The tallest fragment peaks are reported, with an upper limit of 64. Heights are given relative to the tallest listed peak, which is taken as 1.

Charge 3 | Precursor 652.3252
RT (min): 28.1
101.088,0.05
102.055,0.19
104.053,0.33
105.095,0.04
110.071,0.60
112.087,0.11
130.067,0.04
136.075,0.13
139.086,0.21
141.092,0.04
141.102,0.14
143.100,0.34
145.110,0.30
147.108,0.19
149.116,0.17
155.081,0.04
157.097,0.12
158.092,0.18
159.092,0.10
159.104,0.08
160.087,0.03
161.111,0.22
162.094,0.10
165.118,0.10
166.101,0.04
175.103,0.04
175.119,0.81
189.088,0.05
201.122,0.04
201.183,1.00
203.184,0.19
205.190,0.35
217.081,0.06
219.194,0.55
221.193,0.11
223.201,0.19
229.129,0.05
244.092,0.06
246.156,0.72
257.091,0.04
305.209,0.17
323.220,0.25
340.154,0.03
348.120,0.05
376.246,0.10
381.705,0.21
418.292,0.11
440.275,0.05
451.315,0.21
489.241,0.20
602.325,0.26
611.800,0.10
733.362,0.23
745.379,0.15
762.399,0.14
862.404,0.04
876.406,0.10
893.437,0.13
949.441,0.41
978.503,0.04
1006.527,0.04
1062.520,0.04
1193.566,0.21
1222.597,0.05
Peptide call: [+304.2054]-ARDDMISEMLNEAR (prob. 99%)
Mods: an iTRAQ 8-plex tag on the N-terminus | Chemical formula: C72[13C]7H135N24[15N]O28S2 | Matched intensity: 44% | Backbone bonds with an ion: 10 of 13 | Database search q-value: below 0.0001
Fragment ions:
101.088,0.05 none
102.055,0.19 E immonium
104.053,0.33 M immonium
105.095,0.04 none
110.071,0.60 none
112.087,0.11 R-NH3 immonium
130.067,0.04 none
136.075,0.13 none
139.086,0.21 none
141.092,0.04 none
141.102,0.14 none
143.100,0.34 none
145.110,0.30 none
147.108,0.19 none
149.116,0.17 none
155.081,0.04 none
157.097,0.12 none
158.092,0.18 y1-NH3+
159.092,0.10 none
159.104,0.08 none
160.087,0.03 none
161.111,0.22 none
162.094,0.10 none
165.118,0.10 none
166.101,0.04 none
175.103,0.04 none
175.119,0.81 y1+
189.088,0.05 none
201.122,0.04 none
201.183,1.00 none
203.184,0.19 none
205.190,0.35 none
217.081,0.06 none
219.194,0.55 none
221.193,0.11 none
223.201,0.19 none
229.129,0.05 y2-NH3+
244.092,0.06 none
246.156,0.72 y2+
257.091,0.04 none
305.209,0.17 cleaved tag
323.220,0.25 none
340.154,0.03 none
348.120,0.05 internal-SEM
376.246,0.10 b1+
381.705,0.21 b4++
418.292,0.11 none
440.275,0.05 none
451.315,0.21 none
489.241,0.20 y4+
602.325,0.26 y5+
611.800,0.10 b8++
733.362,0.23 y6+
745.379,0.15 b4-NH3+
762.399,0.14 b4+
862.404,0.04 y7+
876.406,0.10 b5-NH3+
893.437,0.13 b5+
949.441,0.41 y8+
978.503,0.04 none
1006.527,0.04 b6+
1062.520,0.04 y9+
1193.566,0.21 y10+
1222.597,0.05 b8+

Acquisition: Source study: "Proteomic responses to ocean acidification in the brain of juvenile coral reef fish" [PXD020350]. Sample origin: Acanthochromis polyacanthus. Recorded for this sample: material: whole brain; time: juvenile, 5 weeks old; extract: protein, tryptic peptides, SCX fractionated; mixed channels: control and elevated CO2 (short-term, long-term, inter-generational) for sensitive and tolerant parental phenotypes. Peptides were produced with trypsin as the protease. Instrument used: Q Exactive HF.